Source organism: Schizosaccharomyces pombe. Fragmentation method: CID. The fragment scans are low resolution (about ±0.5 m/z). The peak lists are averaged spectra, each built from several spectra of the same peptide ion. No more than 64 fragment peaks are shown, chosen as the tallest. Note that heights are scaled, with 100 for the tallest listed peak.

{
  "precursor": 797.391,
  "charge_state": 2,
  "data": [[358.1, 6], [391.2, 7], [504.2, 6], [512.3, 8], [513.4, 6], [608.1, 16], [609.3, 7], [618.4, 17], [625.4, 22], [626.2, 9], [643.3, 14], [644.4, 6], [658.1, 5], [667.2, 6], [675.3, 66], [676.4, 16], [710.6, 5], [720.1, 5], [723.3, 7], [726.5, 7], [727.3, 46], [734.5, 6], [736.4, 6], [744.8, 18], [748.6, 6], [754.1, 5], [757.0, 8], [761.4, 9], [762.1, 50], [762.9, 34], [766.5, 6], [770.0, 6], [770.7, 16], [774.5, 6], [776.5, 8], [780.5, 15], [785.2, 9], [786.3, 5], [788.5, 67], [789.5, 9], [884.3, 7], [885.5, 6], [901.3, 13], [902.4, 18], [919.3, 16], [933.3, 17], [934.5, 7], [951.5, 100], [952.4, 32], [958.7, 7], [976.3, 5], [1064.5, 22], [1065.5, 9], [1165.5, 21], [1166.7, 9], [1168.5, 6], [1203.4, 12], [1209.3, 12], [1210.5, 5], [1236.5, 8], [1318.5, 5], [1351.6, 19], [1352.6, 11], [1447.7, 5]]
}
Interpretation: NQDATIYLGNLDEK (0.99)
PTMs: none
Bonds covered: 11 of 13
Species: Schizosaccharomyces pombe
Fragment annotation: b_3 at 358.1 | y_3 at 391.2 | y_4 at 504.2 | b_5-H2O at 512.3 | y_5 at 618.4 | b_6-H2O at 625.4 | b_6 at 643.3 | b_6 13C at 644.4 | y_6 at 675.3 | y_6 13C at 676.4 | b_8-H2O at 901.3 | b_8-NH3 at 902.4 | b_8 at 919.3 | y_8-H2O at 933.3 | y_8 at 951.5 | y_8 13C at 952.4 | b_9 at 976.3 | y_9 at 1064.5 | y_9 13C at 1065.5 | y_10 at 1165.5 | y_10 13C at 1166.7 | b_11 at 1203.4 | y_11 at 1236.5 | b_12 at 1318.5 | y_12 at 1351.6 | y_12 13C at 1352.6 | b_13 at 1447.7